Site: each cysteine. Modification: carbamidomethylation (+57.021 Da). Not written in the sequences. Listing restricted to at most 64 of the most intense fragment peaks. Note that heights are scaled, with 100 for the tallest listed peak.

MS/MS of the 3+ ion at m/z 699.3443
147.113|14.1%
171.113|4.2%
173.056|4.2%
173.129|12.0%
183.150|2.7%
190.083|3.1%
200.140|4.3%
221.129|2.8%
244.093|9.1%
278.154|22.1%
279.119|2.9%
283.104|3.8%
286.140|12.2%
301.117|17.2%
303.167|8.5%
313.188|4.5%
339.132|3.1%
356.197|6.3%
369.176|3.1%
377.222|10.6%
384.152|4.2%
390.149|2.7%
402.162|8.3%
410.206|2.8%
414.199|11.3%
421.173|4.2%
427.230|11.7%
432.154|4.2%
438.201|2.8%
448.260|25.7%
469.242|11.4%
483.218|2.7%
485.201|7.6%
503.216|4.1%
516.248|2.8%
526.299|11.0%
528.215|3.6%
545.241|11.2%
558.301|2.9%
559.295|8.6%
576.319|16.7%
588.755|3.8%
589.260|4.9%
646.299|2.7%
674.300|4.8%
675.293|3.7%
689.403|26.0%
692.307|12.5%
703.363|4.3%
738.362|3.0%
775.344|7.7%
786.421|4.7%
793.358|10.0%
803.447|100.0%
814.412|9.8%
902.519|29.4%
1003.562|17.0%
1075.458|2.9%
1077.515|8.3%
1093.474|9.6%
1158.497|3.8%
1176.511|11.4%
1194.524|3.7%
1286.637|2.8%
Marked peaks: 147.113 y1 +K; 278.154 y2 +M; 377.222 y3 +V; 448.260 y4 +A; 576.319 y5 +Q; 689.403 y6 +L; 803.447 y7 +N; 902.519 y8 +V; 1003.562 y9 +T; 171.113 b2 +LG; 286.140 b3 +D; 414.199 b4 +Q; 545.241 b5 +M; 692.307 b6 +F; 793.358 b7 +T; 1093.474 b10 +N[Deamidated]GQ; 559.295 y5-NH3; 786.421 y7-NH3; 1286.637 y12-NH3; 528.215 b5-NH3; 674.300 b6-H2O; 775.344 b7-H2O; 1075.458 b10-H2O; 1176.511 b11-H2O; 173.056 int(GD); 244.093 int(DQ); 279.119 int(MF); 301.117 int(GDQ); 313.188 int(LQA); 356.197 int(NLQ); 402.162 int(TN[Deamidated]GQ); 421.173 int(FTN[Deamidated]G); 427.230 int(NLQA); 432.154 int(GDQM)
Top candidate: LGDQMFTN[Deamidated]GQTVNLQAVMK (0.80); else LGDQMFTNGQ[Deamidated]TVNLQAVMK (0.15)
Protein match: DNA-directed RNA polymerase I subunit RPA1 (POLR1A, O95602)
Residues: 315-333
Neutral mass: 2095.011 Da

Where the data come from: Sample organism: Homo sapiens. Experimental condition: treatment: SP1 motif DNA; method: label-free; digestion: trypsin and LysC. The peptides come from proteins digested with trypsin. The fragmentation method was HCD.